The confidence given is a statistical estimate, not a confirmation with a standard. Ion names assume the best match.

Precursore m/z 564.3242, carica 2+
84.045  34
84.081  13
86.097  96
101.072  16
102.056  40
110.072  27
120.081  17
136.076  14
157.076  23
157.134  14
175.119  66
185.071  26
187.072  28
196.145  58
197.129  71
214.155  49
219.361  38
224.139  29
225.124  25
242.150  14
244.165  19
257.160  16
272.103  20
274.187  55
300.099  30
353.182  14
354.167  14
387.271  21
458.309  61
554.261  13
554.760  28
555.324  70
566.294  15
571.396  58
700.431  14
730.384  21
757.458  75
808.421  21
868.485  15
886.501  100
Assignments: y1 +R = 175.119; y2 +V = 274.187; y3 +I = 387.271; y4 +A = 458.309; y5 +I = 571.396; y6 +E = 700.431; y7 +G = 757.458; y8 +E = 886.501; b2 +QL = 242.150; y2-NH3 = 257.160; y8-H2O = 868.485; b2-H2O = 224.139; b2-NH3 = 225.124; b3-H2O = 353.182; b3-NH3 = 354.167; a1 = 101.072; a2 = 214.155; p-H2O++ = 555.324; int. EG = 187.072; imm. E-H2O = 84.045; imm. L/I = 86.097; imm. E = 102.056
Leading candidate: QLEGEIAIVR
Certainty: 99%
Modifications: none; Theoretical neutral mass: 1126.6346 Da; Explained intensity: 66%; Cleavages seen: 8 of 9; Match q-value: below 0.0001; Protein's organism: Drosophila melanogaster; Stretches of unproven order: Q1-L2

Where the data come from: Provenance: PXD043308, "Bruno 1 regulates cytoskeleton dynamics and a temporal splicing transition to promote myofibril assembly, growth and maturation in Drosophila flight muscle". Sample source (organism): Drosophila melanogaster. Sample details: material: flight muscle. Proteolytic enzyme: trypsin. Measured on Q Exactive HF (HCD).